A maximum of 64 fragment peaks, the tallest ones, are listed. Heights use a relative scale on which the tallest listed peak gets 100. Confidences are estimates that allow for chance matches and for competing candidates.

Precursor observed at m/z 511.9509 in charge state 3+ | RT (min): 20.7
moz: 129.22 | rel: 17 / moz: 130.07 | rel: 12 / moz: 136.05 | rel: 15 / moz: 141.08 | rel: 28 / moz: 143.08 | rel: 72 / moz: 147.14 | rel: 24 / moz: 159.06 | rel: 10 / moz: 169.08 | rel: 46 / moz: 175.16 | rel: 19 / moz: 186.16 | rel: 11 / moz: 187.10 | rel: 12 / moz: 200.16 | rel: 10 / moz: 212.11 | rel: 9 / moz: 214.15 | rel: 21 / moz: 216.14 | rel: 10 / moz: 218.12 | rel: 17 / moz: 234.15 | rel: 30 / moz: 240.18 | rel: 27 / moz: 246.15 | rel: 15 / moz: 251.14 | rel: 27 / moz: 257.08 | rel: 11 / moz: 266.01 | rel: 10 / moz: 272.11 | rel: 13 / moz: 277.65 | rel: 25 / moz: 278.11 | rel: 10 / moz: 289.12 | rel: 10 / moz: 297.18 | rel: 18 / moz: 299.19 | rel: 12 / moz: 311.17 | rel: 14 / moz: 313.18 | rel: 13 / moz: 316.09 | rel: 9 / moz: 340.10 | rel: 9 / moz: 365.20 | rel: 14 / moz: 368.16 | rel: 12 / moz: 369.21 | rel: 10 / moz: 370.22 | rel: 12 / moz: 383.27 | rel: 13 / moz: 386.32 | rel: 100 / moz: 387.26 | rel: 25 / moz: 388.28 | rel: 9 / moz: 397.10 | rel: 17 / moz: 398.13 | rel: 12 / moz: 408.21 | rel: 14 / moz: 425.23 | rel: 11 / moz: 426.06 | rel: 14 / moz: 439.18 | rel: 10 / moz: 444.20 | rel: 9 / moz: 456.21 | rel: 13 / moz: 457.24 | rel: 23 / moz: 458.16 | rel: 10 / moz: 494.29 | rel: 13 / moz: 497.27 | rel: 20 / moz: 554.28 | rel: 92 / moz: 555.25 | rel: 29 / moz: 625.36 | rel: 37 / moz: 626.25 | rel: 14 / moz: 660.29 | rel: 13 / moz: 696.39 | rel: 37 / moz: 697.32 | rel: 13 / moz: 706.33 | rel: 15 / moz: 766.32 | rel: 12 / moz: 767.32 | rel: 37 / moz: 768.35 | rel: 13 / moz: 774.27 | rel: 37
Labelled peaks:
y1	147.14
y2	218.12
y3	289.12
y4	386.32
y5	457.24
y6	554.28
y7	625.36
b2	143.08
b3	214.15
b4	311.17
y2-H2O	200.16
y3-NH3	272.11
y8 or y15++	696.39
b8 or y9	767.32
y4 isotope	387.26
y5 isotope	458.16
y6 isotope	555.25
y7 isotope	626.25
Peptide call: AAAPAKQEAAAPAPAAK (0.99)
Formula: C67H112N20O21
Theoretical neutral mass: 1532.8311 Da
Error: -0.1 ppm
Intensity explained: 45%
Bonds covered: 10 of 16
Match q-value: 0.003
From protein: Dihydrolipoyllysine-residue acetyltransferase component of pyruvate dehydrogenase complex (aceF, P06959)
Organism: Escherichia coli
Peptide ends: one end was not made by the enzyme

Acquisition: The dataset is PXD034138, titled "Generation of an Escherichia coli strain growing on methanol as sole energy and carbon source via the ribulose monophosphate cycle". Taxonomy: Escherichia coli. Experimental condition: material: cells. Digestion enzyme: trypsin. Spectra were acquired on Orbitrap Fusion Lumos. Fragment masses are of low resolution, good to about 0.5 m/z.